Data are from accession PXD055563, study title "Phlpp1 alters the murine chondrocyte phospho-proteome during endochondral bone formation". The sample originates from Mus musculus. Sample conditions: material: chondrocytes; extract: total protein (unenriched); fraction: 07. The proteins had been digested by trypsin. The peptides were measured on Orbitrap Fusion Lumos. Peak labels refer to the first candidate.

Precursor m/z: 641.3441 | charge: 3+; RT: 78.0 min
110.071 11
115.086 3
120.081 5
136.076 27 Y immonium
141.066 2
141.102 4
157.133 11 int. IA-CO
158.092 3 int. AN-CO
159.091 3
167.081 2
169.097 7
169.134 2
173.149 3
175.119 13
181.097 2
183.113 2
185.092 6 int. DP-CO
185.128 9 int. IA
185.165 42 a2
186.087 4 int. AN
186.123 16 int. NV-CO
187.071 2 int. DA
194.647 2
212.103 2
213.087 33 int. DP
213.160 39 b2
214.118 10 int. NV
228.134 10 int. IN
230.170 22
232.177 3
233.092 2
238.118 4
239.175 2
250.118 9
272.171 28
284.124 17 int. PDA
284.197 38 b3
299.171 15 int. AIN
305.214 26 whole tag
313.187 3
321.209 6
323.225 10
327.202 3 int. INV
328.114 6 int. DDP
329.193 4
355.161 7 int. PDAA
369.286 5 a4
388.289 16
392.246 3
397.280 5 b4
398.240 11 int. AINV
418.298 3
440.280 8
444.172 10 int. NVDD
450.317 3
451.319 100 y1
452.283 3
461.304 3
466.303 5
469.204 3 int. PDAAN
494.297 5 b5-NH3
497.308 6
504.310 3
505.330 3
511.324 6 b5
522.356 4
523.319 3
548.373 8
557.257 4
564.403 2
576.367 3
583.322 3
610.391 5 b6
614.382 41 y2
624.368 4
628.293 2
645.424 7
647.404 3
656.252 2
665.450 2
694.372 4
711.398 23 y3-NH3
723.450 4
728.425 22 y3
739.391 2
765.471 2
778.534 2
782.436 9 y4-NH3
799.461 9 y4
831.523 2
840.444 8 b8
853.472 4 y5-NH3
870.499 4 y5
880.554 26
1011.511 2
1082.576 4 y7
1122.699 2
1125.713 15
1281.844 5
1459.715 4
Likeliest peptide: VIAINVDDPDAANYK(+304.21) [confident]
Chemical formula: C79[13C]7H137N19[15N]2O28 | Calculated mass: 1921.0117 Da | Precursor mass error: -0.7 ppm | Matched intensity: 64% | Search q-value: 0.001